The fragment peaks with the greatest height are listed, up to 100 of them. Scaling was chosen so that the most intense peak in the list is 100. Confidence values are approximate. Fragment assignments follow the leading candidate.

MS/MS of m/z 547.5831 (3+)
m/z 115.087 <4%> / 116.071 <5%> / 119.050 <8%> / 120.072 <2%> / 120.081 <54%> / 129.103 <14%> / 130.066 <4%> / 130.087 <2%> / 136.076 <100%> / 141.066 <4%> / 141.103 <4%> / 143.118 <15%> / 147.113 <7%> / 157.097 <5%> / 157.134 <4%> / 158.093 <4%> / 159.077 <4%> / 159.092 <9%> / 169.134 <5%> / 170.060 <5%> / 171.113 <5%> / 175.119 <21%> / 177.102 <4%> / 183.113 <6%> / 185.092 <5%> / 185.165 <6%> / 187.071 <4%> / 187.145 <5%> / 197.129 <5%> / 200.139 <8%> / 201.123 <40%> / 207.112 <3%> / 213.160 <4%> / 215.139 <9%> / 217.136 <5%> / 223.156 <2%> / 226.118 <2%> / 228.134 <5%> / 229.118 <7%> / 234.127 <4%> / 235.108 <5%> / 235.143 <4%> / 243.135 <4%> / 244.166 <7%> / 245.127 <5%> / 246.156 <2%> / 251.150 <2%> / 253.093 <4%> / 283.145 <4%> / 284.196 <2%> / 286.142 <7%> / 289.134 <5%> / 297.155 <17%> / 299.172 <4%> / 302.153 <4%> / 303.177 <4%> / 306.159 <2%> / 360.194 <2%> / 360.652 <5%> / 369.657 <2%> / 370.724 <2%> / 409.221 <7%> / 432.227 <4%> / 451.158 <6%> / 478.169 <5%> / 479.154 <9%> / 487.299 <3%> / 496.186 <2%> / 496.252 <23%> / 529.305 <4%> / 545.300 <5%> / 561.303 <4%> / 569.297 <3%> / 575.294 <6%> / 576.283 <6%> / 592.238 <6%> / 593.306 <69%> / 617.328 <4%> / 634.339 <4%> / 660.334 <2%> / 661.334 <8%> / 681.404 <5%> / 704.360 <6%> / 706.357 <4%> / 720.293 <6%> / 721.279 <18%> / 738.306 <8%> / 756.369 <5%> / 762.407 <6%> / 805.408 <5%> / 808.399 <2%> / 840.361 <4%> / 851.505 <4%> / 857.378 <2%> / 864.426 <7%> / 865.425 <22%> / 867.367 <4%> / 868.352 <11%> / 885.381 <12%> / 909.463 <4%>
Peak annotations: 175.119 is y1, 409.221 is y3, 496.252 is y4, 593.306 is y5, 297.155 is y5^2, 756.369 is y6, 738.306 is b6, 369.657 is b6^2, 885.381 is b7, 158.093 is y1-NH3, 245.127 is y2-NH3, 575.294 is y5-H2O, 576.283 is y5-NH3, 478.169 is b4-H2O, 479.154 is b4-NH3, 592.238 is b5-NH3, 720.293 is b6-H2O, 721.279 is b6-NH3, 360.652 is b6-H2O^2, 867.367 is b7-H2O, 868.352 is b7-NH3, 857.378 is a7, 157.097 is internal-PS-CO, 185.092 is internal-PS, 207.112 is internal-SF-CO, 215.139 is internal-LE-CO, 223.156 is internal-HL-CO, 235.108 is internal-SF, 243.135 is internal-LE, 251.150 is internal-HL, 253.093 is internal-DH, 120.081 is imm. F, 136.076 is imm. Y
Possible sequences:
* QDDHLEFYPSFSR 0.99
Modifications: none; Calculated mass: 1639.7267 Da; Precursor error: +0.5 ppm; Explained intensity: 54%; Bonds covered: 6 of 12; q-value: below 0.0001; Protein's organism: Myxococcus xanthus; Stretches of unproven order: Q1-E6, F11-S12
Likely co-fragmented peptide: DIGFDLEAGR (2+), giving 229.118 is b2, 286.142 is b3, 303.177 is y3, 660.334 is y6, 864.426 is y8

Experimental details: The sample was sourced from Myxococcus xanthus DK 1622. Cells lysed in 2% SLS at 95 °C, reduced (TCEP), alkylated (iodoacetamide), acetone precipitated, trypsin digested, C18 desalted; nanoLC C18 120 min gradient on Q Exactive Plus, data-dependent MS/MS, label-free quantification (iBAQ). The protein sample was treated with trypsin for digestion.